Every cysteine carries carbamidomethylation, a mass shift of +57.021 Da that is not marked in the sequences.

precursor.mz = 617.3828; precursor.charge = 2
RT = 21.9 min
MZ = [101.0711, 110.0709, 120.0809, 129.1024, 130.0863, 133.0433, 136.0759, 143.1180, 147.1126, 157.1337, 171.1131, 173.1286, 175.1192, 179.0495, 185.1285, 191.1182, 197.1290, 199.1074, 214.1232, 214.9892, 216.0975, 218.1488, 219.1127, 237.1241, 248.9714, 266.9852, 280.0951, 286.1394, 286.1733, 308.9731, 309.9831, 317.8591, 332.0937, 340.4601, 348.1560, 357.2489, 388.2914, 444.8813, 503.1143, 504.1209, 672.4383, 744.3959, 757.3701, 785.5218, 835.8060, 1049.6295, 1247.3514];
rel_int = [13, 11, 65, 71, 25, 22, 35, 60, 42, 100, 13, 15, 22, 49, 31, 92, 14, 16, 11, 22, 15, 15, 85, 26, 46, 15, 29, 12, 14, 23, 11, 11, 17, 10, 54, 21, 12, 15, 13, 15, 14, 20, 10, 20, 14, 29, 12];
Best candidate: AITYLNAVIKK, 0.99
PTMs: none
Chemical formula: C58H100N14O15
Calculated mass: 1232.7493 Da
Mass error: +1.4 ppm
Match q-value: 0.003
Source protein: Ribosomal protein L22 (H312_00889, A0A059F431)
Protein positions: 44-54
Fragment assignments: 129.1024 y(1)-H2O; 130.0863 y(1)-NH3; 136.0759 imm. Y; 147.1126 y(1); 157.1337 a(2); 185.1285 b(2); 286.1733 b(3); 388.2914 y(3); 672.4383 y(6); 785.5218 y(7); 1049.6295 y(9)

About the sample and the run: Organism: Anncaliia algerae. Experimental condition: material: purified polar tubes from germinated spores; extract: total extract: 2.5% SDS with 100 mM DTT. The digest was prepared with trypsin. The peptide ions were fragmented by HCD; the mass spectrometer was Q Exactive HF.